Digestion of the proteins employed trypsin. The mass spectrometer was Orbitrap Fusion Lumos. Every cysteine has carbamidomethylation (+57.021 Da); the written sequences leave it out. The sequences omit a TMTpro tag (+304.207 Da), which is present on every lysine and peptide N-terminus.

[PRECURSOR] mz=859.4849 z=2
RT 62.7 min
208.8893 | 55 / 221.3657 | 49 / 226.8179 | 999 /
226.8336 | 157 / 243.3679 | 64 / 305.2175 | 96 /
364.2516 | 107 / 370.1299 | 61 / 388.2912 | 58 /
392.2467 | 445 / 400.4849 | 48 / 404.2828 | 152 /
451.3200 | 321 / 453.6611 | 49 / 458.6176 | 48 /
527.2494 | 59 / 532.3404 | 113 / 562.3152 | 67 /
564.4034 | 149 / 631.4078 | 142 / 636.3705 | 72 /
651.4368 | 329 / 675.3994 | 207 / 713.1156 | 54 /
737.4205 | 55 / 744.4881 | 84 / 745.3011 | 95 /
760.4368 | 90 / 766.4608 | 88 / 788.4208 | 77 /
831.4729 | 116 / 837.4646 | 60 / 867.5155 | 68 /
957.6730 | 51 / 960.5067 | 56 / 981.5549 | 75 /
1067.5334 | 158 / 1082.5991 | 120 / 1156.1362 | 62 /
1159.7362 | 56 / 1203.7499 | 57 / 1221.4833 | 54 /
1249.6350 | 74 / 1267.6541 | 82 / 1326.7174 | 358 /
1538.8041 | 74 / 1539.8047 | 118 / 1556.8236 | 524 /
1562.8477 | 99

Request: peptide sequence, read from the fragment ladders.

The precursor at m/z 859.4849, charge 2+, has a neutral mass of 1716.955 Da.

From a start of water plus a proton (19.018), the y ions read from the C-terminal end:
y1 451.3200: +432.3022 = K(+304.21)
y2 564.4034: +113.0834 = L/I
y3 651.4368: +87.0334 = S
y4 766.4608: +115.0240 = D
y5 867.5155: +101.0547 = T
y6 981.5549: +114.0394 = N
y7 1082.5991: +101.0442 = T
y9 1326.7174: +244.1183 = a mass that would fit F + P, or L/I + M
The last y ion falls 391.25 short of MH+, which corresponds to S with the terminal +304.21

Take a proton (1.007) as the start and read the b series from the N-terminus:
b1 392.2467: +391.2394 = S with the terminal +304.21
b3 636.3705: +244.1238 = a mass that would fit F + P, or L/I + M
b4 737.4205: +101.0500 = T
b ion 1067.5334: +330.1129 = a gap, not read here
b ion 1267.6541: +200.1207 = a mass that would fit L/I + S, or T + V
From the last b ion to the whole peptide (MH+, less water): 432.30 = K(+304.21)

The steps fix S<gap 244.1238>TNTDSLK, where a mass stands for residues that they leave open. L stands for leucine or isoleucine, which have the same mass.

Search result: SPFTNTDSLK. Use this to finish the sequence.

PF weighs 244.121, for the gap of 244.1238.
The whole peptide comes to 1716.954 Da, against 1716.955 measured.

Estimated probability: 0.99
Annotation: 392.2467 -> b1, 1326.7174 -> y9, 651.4368 -> y3, 451.3200 -> y1, 1067.5334 -> b7, 564.4034 -> y2, 1082.5991 -> y7, 364.2516 -> a1, 766.4608 -> y4, 1267.6541 -> b9, 981.5549 -> y6, 1249.6350 -> b9-H2O, 636.3705 -> b3, 867.5155 -> y5, 737.4205 -> b4